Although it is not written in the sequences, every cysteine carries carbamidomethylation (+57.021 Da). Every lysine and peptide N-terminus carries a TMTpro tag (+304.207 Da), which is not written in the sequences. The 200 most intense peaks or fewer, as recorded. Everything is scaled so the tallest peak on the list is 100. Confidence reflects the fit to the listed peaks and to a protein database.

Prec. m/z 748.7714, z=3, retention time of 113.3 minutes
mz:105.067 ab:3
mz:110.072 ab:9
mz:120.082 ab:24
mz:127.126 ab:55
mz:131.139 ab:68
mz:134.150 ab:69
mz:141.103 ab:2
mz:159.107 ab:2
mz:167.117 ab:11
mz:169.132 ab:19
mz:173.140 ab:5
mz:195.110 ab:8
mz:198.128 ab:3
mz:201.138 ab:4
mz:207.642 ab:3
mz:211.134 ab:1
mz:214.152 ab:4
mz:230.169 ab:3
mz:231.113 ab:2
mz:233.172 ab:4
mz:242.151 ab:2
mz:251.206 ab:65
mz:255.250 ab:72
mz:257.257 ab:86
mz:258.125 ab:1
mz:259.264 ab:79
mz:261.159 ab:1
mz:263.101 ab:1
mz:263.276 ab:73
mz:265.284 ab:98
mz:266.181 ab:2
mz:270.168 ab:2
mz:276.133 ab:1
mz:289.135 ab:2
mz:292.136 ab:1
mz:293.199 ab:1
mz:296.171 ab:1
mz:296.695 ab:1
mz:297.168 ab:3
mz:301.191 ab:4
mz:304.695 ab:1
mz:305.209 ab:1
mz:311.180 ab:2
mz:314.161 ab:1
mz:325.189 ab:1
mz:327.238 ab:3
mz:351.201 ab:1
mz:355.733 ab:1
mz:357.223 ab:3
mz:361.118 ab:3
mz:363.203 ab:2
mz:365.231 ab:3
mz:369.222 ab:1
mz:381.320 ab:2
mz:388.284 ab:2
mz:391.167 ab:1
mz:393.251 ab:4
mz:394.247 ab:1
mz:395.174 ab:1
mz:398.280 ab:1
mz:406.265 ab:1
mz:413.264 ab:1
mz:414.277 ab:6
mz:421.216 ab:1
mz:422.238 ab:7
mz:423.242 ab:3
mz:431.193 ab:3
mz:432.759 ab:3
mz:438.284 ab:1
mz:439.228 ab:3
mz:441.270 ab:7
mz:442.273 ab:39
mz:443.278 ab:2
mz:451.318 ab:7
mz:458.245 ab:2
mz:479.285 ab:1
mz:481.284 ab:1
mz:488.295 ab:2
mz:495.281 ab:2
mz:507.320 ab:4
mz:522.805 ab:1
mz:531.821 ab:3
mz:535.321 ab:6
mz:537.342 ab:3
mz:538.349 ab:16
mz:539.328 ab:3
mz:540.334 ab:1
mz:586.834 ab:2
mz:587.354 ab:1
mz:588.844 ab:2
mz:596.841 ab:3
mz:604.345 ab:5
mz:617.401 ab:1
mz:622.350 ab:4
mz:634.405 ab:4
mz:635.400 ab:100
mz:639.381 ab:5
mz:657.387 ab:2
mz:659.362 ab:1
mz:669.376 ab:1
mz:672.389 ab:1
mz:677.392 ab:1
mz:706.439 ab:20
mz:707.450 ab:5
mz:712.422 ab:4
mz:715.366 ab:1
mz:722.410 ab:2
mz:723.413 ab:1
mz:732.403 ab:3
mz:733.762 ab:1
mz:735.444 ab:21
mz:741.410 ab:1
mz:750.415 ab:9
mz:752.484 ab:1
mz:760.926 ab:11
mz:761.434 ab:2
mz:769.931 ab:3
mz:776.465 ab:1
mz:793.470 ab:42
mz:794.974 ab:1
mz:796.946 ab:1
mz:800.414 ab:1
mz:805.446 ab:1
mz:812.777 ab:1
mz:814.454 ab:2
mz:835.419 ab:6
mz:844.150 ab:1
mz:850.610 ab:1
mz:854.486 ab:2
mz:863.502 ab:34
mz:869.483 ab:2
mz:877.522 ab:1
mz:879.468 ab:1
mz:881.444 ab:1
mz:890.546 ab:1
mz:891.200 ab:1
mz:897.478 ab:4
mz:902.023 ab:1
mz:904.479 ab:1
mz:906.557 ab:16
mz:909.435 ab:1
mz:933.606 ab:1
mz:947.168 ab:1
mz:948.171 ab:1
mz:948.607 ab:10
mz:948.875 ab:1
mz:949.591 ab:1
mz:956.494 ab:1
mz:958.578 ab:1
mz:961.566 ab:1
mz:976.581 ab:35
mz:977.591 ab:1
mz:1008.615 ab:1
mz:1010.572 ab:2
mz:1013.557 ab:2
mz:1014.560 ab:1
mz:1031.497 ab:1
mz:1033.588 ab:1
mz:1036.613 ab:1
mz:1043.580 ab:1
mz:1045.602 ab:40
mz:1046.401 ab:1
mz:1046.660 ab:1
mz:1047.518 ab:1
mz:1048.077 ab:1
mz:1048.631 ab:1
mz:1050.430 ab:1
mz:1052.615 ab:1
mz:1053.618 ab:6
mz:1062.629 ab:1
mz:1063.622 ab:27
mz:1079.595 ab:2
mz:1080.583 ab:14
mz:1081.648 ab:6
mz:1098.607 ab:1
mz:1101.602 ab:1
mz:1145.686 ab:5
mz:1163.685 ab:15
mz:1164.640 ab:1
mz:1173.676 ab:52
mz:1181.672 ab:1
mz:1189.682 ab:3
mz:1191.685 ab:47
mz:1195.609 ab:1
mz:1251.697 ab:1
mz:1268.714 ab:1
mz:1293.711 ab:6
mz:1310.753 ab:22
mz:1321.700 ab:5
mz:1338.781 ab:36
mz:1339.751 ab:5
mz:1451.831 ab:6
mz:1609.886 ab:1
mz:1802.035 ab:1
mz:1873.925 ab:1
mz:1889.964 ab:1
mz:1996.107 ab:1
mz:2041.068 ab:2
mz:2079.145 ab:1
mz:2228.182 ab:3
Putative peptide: HPPVQLSQFISAPSK
P(correct): 99%
Competing matches: none
Modifications: only the fixed ones | Chemical formula: C91[13C]14H168N22[15N]4O27 | Calculated monoisotopic mass: 2243.2923 Da | Matched intensity: 51% | Cleavages seen: 13 of 14 | Observed mass: 2243.292 Da
Labelled peaks:
  110.072 H immonium
  120.082 F immonium
  127.126 reporter ion
  131.139 reporter ion
  134.150 reporter ion
  167.117 internal PP-CO
  195.110 internal PP
  214.152 internal QL-CO
  242.151 internal QL
  261.159 b2-H2O^2
  270.168 b2^2
  276.133 internal QF
  414.277 a1
  422.238 internal PPVQ
  423.242 internal PPVQ 13C
  442.273 b1
  443.278 b1 13C
  451.318 y1
  535.321 internal PPVQL
  538.349 y2
  539.328 b2
  540.334 b2 13C
  617.401 y3-H2O
  622.350 internal PPVQLS
  635.400 y3
  706.439 y4
  707.450 a4
  735.444 b4
  760.926 b11-H2O^2
  761.434 b11-H2O^2 13C
  769.931 b11^2
  793.470 y5
  796.946 b12-NH3^2
  805.446 b12^2
  863.502 b5
  897.478 b14^2
  902.023 y14^2
  906.557 y6
  958.578 b6-H2O
  976.581 b6
  977.591 b6 13C
  1036.613 y7-NH3
  1045.602 b7-H2O
  1053.618 y7
  1063.622 b7
  1163.685 y8-H2O
  1164.640 y8-NH3
  1173.676 b8-H2O
  1181.672 y8
  1191.685 b8
  1251.697 y9-NH3
  1268.714 y9
  1321.700 b9-NH3
  1451.831 b10
  1609.886 b12

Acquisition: The origin of the sample is Cricetulus griseus. Sample conditions: run type: fraction series; strain: CHO-K1 GS; material: cells; extract: tryptic peptides, high pH reversed-phase fraction; fraction: fraction 4. Digest: trypsin. Acquisition instrument: timsTOF Pro.